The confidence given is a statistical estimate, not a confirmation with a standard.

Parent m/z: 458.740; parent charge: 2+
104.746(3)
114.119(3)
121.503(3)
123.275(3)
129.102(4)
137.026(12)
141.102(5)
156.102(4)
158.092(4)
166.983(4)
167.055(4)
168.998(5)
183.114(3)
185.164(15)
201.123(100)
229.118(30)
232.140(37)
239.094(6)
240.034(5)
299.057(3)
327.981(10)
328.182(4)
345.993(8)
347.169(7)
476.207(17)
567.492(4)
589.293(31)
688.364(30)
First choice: DIVIEDGR
Est. probability: 99%
Modifications: none
Bonds covered: 5 of 7
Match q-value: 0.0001
Taxon: Bacillus subtilis
Precursor neutral mass: 915.465 Da
Residues the ladder does not order: D1-I2, G7-R8
Ion assignments:
158.09  y1-NH3
201.12  a2
229.12  b2
232.14  y2
328.18  b3
347.17  y3
476.21  y4
589.29  y5
688.36  y6

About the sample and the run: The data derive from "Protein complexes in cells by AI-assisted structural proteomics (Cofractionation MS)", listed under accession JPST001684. This one is from Bacillus subtilis subsp. subtilis str. 168. Sample details: strain: 168. Enzyme: trypsin. Measurements were performed with Q Exactive as the instrument.